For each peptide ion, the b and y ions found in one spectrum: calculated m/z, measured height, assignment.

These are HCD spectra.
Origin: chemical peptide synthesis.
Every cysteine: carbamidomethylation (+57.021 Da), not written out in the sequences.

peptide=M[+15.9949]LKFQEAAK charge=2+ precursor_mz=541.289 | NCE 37
147.113 85 y1
218.150 41 y2
261.127 18 b2
289.187 30 y3
332.678 2 b5^2+
347.182 4 y6^2+
389.222 5 b3
397.199 8 b6^2+
411.229 27 y7^2+
418.230 23 y4
432.718 3 b7^2+
467.771 10 y8^2+
536.290 8 b4
546.288 22 y5
664.349 11 b5
693.357 100 y6
793.391 13 b6
821.452 64 y7
864.428 7 b7
934.536 9 y8

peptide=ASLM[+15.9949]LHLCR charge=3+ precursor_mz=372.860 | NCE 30
159.076 19 b2
175.119 42 y1
293.150 61 y4^2+
335.150 28 y2
349.692 22 y5^2+
391.715 16 b7^2+
423.210 42 y6^2+
448.234 73 y3
479.752 15 y7^2+
523.268 16 y8^2+
585.293 100 y4
698.377 73 y5
782.423 18 b7
845.412 12 y6

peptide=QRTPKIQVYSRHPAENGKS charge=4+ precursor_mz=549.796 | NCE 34
106.050 30 y1
234.145 15 y2
242.154 16 b6^3+
285.167 11 b2
291.166 5 y3
306.185 11 b5^2+
351.674 20 y7^2+
362.727 40 b6^2+
386.215 19 b3
405.209 11 y4
426.756 14 b7^2+
453.261 11 b11^3+
476.290 13 b8^2+
483.267 8 b4
491.580 4 y13^3+
498.254 3 y9^2+
498.948 40 b12^3+
529.274 19 y14^3+
531.299 13 b13^3+
554.978 36 b14^3+
597.992 47 b15^3+
604.323 7 y16^3+
605.289 6 y6
611.362 81 b5
623.302 42 y11^2+
636.006 72 b16^3+
638.006 5 y17^3+
655.013 100 b17^3+
672.836 50 y12^2+
679.389 25 b11^2+
697.712 19 b18^3+
702.342 18 y7
736.866 29 y13^2+
747.918 50 b12^2+
793.408 7 y14^2+
831.963 6 b14^2+
896.484 6 b15^2+

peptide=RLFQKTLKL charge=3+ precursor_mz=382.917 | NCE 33
132.102 45 y1
187.144 25 y3^2+
260.197 71 y2
270.192 74 b2
301.715 1 y5^2+
373.281 14 y3
387.735 22 b6^2+
417.261 100 b3
444.277 9 b7^2+
474.329 20 y4
508.324 12 b8^2+
545.319 58 b4
602.424 13 y5
673.414 40 b5
774.462 13 b6
887.546 9 b7

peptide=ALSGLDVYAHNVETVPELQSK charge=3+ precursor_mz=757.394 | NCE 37
147.113 9 y1
185.128 45 b2
234.145 28 y2
272.160 8 b3
329.182 13 b4
351.195 8 y6^2+
362.203 18 y3
442.266 2 b5
475.287 29 y4
557.293 4 b6
604.330 8 y5
656.361 1 b7
690.859 5 y12^2+
701.383 100 y6
726.378 2 y13^2+
800.451 8 y7
807.910 1 y14^2+
857.444 2 y15^2+
898.447 1 b17^2+
901.499 7 y8
914.957 1 y16^2+
971.499 1 y17^2+
1027.521 1 b10
1030.542 9 y9
1043.526 2 y19^2+
1129.610 5 y10
1141.564 1 b11
1240.632 2 b12
1243.653 6 y11
1369.675 3 b13
1380.712 4 y12
1451.749 2 y13